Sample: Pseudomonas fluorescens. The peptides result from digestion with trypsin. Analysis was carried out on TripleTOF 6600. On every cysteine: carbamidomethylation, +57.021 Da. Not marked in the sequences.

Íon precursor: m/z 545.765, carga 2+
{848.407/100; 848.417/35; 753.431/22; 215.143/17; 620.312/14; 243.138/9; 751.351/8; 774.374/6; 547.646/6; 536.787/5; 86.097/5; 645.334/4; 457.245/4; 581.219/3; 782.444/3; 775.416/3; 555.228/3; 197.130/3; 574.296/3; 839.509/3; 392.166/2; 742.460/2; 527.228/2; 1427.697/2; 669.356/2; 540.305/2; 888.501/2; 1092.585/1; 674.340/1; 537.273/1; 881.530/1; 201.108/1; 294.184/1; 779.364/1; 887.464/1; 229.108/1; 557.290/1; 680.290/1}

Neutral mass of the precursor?
Computed: 1089.515 Da. Method: (m/z − 1.00728) × 2.

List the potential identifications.
EIPMYYFK
Estimated confidence: 99%

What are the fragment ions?
immonium L/I = 86.097, a2 = 215.143, b2 = 243.138, y2 = 294.184, int(PMY) = 392.166, y3 = 457.245, int(PMYY) = 555.228, y4 = 620.312, y5 = 751.351, y6 = 848.407

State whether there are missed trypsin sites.
None.